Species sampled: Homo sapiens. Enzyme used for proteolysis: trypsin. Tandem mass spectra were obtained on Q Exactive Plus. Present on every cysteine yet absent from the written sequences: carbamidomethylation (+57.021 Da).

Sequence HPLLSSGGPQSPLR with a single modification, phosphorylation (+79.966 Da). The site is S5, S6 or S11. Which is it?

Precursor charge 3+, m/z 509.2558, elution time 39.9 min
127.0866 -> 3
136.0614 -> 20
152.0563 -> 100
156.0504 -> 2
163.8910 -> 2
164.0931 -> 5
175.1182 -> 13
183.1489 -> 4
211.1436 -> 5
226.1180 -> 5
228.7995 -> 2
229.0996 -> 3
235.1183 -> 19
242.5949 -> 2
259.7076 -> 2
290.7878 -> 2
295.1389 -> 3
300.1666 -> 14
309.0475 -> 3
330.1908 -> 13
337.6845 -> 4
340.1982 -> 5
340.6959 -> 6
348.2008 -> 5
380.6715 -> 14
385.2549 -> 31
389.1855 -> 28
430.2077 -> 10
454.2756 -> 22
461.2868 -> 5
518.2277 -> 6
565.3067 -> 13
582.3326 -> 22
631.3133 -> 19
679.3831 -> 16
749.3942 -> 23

Localization to S11 is in line with y6^2+ at 389.1855 and b8 at 749.3942; localization to S6 is not. ion(s): y6^2+ at 389.1855 and b8 at 749.3942 | fits: S11 | does not fit: S5. The peptide is HPLLSSGGPQS(+79.97)PLR; the site is S11.

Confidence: 0.99
Assigned peaks:
385.2549,y3
389.1855,y6^2+
749.3942,b8
454.2756,y4-98
582.3326,y5-98
235.1183,b2
679.3831,y6-98
380.6715,y6-17^2+
175.1182,y1
330.1908,b3-18
348.2008,b3
340.1982,y6-98^2+
211.1436,PL internal
226.1180,PQ internal
461.2868,b4
337.6845,b7-18^2+
183.1489,PL-28 internal